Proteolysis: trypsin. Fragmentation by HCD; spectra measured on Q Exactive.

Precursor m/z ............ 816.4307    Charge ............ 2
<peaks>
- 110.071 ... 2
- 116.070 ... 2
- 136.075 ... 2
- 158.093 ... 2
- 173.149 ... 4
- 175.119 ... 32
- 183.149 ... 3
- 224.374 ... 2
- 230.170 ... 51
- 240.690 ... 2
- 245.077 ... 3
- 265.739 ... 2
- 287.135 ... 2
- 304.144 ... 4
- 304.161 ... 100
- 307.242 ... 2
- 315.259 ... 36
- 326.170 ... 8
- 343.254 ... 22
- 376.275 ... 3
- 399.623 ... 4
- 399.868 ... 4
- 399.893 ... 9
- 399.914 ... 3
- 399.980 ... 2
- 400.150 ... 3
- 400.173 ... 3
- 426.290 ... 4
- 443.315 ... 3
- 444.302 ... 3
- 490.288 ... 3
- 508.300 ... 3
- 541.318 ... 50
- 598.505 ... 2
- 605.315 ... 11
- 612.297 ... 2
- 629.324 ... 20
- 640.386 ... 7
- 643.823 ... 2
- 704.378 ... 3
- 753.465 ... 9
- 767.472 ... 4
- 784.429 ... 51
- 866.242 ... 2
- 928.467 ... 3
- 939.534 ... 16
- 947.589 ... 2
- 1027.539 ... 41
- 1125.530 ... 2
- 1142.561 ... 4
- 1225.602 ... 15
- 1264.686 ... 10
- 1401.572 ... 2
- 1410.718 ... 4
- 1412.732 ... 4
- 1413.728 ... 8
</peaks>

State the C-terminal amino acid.
R = arginine.

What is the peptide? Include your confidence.
[+229.1629]-IM[+15.9949]N[+0.9840]VIGEPIDER - secure

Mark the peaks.
y(1)-NH3 158.093
y(1) 175.119
intact tag 230.170
int. DE 245.077
y(2)-NH3 287.135
y(2) 304.161
a(1) 315.259
int. PID 326.170
b(1) 343.254
b(2)-CH4SO 426.290
b(2) 490.288
b(3)-CH4SO 541.318
b(3) 605.315
y(5)-NH3 612.297
y(5) 629.324
b(4)-CH4SO 640.386
b(4) 704.378
b(5)-CH4SO 753.465
prec-CH4SO^2 784.429
y(8) 928.467
b(7)-CH4SO 939.534
y(9) 1027.539
y(10)-NH3 1125.530
y(10) 1142.561
y(11)-CH4SO 1225.602